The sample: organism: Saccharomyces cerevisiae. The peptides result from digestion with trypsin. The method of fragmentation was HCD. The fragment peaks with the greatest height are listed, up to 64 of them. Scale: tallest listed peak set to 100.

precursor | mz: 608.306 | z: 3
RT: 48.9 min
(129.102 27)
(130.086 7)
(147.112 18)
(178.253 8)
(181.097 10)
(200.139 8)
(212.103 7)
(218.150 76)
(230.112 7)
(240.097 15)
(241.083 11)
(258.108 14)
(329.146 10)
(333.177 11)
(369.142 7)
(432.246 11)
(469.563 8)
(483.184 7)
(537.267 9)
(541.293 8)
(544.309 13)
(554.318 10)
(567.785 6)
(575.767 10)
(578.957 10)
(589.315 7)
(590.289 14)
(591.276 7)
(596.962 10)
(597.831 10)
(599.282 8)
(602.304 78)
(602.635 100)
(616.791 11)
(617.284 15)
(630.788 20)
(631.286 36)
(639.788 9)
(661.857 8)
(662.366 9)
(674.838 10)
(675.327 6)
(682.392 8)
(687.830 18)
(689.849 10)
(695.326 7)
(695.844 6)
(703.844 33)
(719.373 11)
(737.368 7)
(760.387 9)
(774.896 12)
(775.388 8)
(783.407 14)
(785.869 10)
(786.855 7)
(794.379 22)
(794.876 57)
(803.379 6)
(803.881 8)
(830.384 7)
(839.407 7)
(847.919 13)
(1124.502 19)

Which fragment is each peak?
y1: 147.112
y2: 218.150
y3: 333.177
y4: 432.246
y6: 682.392
y9(2+): 541.293
y10(2+): 597.831
y11(2+): 661.857
y12(2+): 719.373
y13(2+): 783.407
y14(2+): 847.919
b2: 258.108
b10(2+): 639.788
b13(2+): 803.379
y1-18: 129.102
y1-17: 130.086
y2-18: 200.139
y10-17(2+): 589.315
y13-17(2+): 774.896
y14-17(2+): 839.407
b2-18: 240.097
b2-17: 241.083
b3-17: 369.142
b4-18: 483.184
b9-17: 1124.502
b10-18(2+): 630.788
b10-17(2+): 631.286
b11-17(2+): 687.830
b12-17(2+): 737.368
b13-18(2+): 794.379
b13-17(2+): 794.876
b14-17(2+): 830.384
a2: 230.112
prec-18(3+): 602.304
prec-17(3+): 602.635
b13(2+) iso1: 803.881

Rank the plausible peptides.
QEQDQIRNEHIVDAK (99%)

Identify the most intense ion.
At m/z 602.635: prec-17(3+), corresponding to the whole peptide after loss of ammonia.

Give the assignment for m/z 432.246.
m/z 432.246 represents y4, namely the last 4 residues (VDAK), charge 1+.

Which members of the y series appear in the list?
y1, y2, y3, y4, y6, y9, y10, y11, y12, y13 and y14.